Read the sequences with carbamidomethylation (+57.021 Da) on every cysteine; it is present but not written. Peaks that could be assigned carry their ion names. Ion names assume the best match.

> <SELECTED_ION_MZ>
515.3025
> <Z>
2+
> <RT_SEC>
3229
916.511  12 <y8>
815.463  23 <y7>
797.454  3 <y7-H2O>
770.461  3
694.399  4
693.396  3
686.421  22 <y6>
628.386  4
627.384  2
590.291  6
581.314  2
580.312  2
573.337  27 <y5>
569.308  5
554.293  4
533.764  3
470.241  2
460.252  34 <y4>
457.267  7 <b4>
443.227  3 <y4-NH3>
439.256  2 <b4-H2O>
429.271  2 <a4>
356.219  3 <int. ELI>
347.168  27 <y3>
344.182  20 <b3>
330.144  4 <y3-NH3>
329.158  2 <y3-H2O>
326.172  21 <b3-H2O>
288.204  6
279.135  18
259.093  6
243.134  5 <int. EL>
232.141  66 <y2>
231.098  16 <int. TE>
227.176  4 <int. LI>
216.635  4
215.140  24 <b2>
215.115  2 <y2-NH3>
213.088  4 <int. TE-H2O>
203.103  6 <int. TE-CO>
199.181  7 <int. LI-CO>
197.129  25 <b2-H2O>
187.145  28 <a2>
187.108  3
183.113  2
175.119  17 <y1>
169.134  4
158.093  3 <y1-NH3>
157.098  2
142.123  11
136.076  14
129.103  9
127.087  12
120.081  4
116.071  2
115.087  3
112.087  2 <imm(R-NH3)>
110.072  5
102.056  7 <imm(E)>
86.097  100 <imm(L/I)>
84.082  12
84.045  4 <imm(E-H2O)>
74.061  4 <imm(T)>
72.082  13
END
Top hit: ITELILDGR, 0.99
Monoisotopic mass: 1028.5866 Da
Mass error: +3.7 ppm
Bonds covered: 8 of 8
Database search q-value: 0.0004
Neutral mass: 1028.590 Da
Order taken from the database: none

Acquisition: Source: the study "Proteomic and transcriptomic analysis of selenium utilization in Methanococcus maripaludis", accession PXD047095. Organism: Methanococcus maripaludis. Recorded for this sample: strain: JJ (DSM 2067); genome: CP026606; material: cells; medium: McSe medium. The enzyme used for digestion was trypsin. Instrument: Q Exactive; fragmentation: HCD.